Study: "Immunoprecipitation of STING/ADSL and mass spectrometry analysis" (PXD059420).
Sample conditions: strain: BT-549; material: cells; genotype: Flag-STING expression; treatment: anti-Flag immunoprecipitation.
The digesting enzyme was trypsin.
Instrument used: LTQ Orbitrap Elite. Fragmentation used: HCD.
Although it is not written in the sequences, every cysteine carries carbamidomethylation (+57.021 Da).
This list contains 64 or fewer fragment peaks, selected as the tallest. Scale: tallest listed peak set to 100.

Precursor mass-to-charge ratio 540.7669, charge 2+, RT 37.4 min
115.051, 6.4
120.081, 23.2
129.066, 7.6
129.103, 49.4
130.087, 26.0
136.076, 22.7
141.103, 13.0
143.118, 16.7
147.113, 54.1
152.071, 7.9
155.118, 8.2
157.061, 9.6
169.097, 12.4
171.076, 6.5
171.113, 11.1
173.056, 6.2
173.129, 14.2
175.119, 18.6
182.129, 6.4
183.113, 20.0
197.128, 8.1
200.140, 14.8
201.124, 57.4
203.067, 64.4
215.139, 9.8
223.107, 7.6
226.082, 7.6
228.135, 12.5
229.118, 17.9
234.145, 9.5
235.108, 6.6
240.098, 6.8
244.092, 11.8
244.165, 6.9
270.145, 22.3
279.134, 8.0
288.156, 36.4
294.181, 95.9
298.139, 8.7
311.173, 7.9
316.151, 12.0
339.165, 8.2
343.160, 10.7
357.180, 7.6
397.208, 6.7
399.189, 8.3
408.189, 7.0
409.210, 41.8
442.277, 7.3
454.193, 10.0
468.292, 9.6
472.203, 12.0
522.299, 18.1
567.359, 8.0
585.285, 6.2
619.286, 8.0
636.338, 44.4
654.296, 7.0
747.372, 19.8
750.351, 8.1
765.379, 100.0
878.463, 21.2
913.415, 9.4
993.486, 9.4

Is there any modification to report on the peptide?
Yes. Mods: deamidation on N2.

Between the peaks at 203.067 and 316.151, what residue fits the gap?
Gap of 113.084 observed, consistent with residue mass 113.084 for leucine or isoleucine (L/I).

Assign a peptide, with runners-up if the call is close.
SN[Deamidated]LENIDFK
Confidence: confident

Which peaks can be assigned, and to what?
y1 147.113
y2 294.181
y3 409.210
y5 636.338
y6 765.379
y7 878.463
y8 993.486
b2 203.067
b3 316.151
y1-H2O 129.103
y1-NH3 130.087
y6-H2O 747.372
b3-H2O 298.139
a3 288.156
int. NI-CO 200.140
int. N[Deamidated]L-CO 201.124
int. EN-H2O 226.082
int. NI 228.135
int. N[Deamidated]L 229.118
int. EN 244.092
int. LEN-H2O 339.165
int. NID 343.160
int. LEN 357.180
int. N[Deamidated]LEN 472.203
F immonium 120.081

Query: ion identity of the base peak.
m/z: 765.379 | Ion: y6 | Description: the last 6 residues (ENIDFK), charge 1+

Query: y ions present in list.
y1, y2, y3, y5, y6, y7 and y8.

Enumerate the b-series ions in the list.
b2 and b3.

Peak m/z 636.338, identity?
m/z 636.338: y5, the last 5 residues (NIDFK), charge 1+.